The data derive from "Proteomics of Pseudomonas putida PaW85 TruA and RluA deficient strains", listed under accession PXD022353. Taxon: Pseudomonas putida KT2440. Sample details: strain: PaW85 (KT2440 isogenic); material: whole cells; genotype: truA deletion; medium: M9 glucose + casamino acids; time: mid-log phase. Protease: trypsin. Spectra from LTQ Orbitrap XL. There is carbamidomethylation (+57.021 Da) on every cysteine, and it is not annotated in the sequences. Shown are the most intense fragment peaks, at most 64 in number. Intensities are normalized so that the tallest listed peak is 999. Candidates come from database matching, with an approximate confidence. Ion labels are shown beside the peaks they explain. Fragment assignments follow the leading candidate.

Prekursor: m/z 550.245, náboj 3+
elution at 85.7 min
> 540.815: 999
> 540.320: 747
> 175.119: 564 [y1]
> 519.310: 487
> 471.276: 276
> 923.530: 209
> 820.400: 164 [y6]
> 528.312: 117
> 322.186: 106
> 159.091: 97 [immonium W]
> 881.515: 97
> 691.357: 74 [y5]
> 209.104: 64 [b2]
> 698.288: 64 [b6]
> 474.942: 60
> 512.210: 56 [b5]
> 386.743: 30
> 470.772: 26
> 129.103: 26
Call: HATSDWMEMEKQR, 0.99
Elemental formula: C68H105N21O23S2
Theoretical neutral mass: 1647.7134 Da
Bonds covered: 6 of 12
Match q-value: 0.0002
From protein: Peptide chain release factor 3 (prfC, Q88PH8)
Stretches of unproven order: H1-A2, T3-D5, M9-Q12